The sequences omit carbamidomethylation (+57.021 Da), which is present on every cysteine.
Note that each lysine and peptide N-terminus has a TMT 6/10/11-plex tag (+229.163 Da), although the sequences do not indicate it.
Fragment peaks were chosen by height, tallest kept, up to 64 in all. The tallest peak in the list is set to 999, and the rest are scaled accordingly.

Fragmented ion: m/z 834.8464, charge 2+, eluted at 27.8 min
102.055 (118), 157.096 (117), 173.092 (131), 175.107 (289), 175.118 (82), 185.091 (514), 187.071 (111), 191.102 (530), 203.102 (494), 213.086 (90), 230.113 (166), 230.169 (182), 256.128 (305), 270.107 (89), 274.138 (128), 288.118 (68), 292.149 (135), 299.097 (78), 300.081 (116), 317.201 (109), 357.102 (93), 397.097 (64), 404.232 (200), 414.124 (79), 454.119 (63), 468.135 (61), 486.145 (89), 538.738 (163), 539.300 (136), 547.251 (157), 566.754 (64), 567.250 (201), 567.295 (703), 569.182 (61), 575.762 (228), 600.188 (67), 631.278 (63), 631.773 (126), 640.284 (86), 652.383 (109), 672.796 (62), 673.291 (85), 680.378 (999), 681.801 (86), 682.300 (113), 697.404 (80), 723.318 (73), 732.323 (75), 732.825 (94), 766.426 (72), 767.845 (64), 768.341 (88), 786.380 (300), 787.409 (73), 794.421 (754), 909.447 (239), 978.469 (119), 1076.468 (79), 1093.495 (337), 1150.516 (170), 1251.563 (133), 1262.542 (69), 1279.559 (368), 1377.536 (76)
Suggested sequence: SSYLNDS(ph)DGETTA
Confidence: 0.99
Elemental formula: C62[13C]4H103N15[15N]O32P
Calculated monoisotopic mass: 1667.6766 Da
Intensity explained: 64%
Cleavages seen: 8 of 12
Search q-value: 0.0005
Source protein: Unconventional myosin-XVIIIa isoform X24 (myo18ab, A0AC58HCX0)
Location: 2240-2252
Neutral mass: 1667.678 Da
Order taken from the database: S7-E10, T12-A13
Matched peaks: 102.055 -> imm E; 173.092 -> y2-H2O; 175.107 -> internal TT-CO; 185.091 -> internal TT-H2O; 187.071 -> internal GE; 191.102 -> y2; 203.102 -> internal TT; 230.169 -> cleaved tag; 270.107 -> internal GET-H2O; 274.138 -> y3-H2O; 288.118 -> internal GET; 292.149 -> y3; 317.201 -> b1; 404.232 -> b2; 539.300 -> a3; 567.295 -> b3; 652.383 -> a4; 680.378 -> b4; 766.426 -> a5; 794.421 -> b5; 909.447 -> b6; 978.469 -> b7-H3PO4; 1093.495 -> b8-H3PO4; 1150.516 -> b9-H3PO4; 1279.559 -> b10-H3PO4; 1377.536 -> b10

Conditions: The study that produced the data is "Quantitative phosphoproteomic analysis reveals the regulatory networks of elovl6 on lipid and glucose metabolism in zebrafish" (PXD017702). The biological material was derived from Danio rerio. Conditions of this sample: material: liver; extract: IMAC phosphopeptide enrichment; tmt mix: wild type and elovl6 knockout livers. The protease used was trypsin. These are HCD spectra acquired on Q Exactive Plus.